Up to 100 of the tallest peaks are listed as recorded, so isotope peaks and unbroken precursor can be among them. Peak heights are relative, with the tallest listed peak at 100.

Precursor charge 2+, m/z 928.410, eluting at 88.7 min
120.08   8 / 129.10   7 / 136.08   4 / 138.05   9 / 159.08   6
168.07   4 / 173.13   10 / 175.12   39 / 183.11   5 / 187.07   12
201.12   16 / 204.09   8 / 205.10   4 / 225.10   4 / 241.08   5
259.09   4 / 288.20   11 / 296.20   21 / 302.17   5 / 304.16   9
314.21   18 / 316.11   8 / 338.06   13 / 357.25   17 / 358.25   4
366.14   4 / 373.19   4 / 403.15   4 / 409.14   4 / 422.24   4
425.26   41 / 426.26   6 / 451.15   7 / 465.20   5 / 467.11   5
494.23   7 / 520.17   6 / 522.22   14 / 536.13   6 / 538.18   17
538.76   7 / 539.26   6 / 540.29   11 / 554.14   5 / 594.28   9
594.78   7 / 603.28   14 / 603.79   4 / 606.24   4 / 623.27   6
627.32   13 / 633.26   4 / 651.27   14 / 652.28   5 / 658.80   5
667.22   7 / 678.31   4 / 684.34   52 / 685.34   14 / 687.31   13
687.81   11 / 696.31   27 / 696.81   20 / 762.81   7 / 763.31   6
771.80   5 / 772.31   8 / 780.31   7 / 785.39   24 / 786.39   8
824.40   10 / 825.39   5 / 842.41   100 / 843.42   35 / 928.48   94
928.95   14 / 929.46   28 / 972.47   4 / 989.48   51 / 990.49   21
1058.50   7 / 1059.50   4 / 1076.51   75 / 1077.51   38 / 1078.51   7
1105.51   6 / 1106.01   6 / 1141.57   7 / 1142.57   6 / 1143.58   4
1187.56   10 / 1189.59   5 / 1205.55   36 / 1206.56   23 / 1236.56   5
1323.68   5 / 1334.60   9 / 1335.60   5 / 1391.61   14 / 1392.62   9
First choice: LSLC(triox)GEESFGTGSDHIR [high, 90%]
PTMs: trioxidation on C4; Bond coverage: 15 of 16; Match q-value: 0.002; Protein's organism: Mus musculus; Neutral mass: 1854.805 Da; Stretches of unproven order: L1-S2
Peak labels: 120.08 is imm(F), 159.08 is internal-GT, 173.13 is a2, 175.12 is y1, 183.11 is b2-H2O, 187.07 is internal-GE, 201.12 is b2, 205.10 is internal-FG, 241.08 is internal-EE-H2O, 259.09 is internal-EE, 288.20 is y2, 296.20 is b3-H2O, 314.21 is b3, 316.11 is internal-GEE, 338.06 is internal-C(triox)GE, 403.15 is internal-GEES, 409.14 is internal-SLC(triox)G, 425.26 is y3, 426.26 is y3 M+1, 451.15 is internal-LC(triox)GE, 465.20 is b4, 467.11 is internal-C(triox)GEE, 494.23 is a5, 522.22 is b5, 538.76 is y10²⁺, 539.26 is y10²⁺ M+1, 540.29 is y4, 594.28 is y11-H2O²⁺, 594.78 is y11-H2O²⁺ M+1, 603.28 is y11²⁺, 603.79 is y11²⁺ M+1, 623.27 is a6, 627.32 is y5, 633.26 is b6-H2O, 651.27 is b6, 658.80 is y12-H2O²⁺, 684.34 is y6, 685.34 is y6 M+1, 687.31 is y13-H2O²⁺, 687.81 is y13-H2O²⁺ M+1, 696.31 is y13²⁺, 696.81 is y13²⁺ M+1, 762.81 is y14-H2O²⁺, 763.31 is y14-H2O²⁺ M+1, 771.80 is y14²⁺, 772.31 is y14²⁺ M+1, 780.31 is b7, 785.39 is y7, 786.39 is y7 M+1, 824.40 is y8-H2O, 825.39 is y8-NH3, 842.41 is y8, 843.42 is y8 M+1, 989.48 is y9, 990.49 is y9 M+1, 1058.50 is y10-H2O, 1059.50 is y10-H2O M+1, 1076.51 is y10, 1077.51 is y10 M+1, 1078.51 is y10 M+2, 1205.55 is y11, 1206.56 is y11 M+1, 1334.60 is y12, 1335.60 is y12 M+1, 1391.61 is y13, 1392.62 is y13 M+1

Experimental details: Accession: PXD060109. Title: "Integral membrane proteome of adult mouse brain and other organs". This sample is of Mus musculus origin. Experimental condition: genotype: wild type; material: skeletal muscle; extract: integral membrane fraction (carbonate-extracted); time: adult. The digest was prepared with trypsin.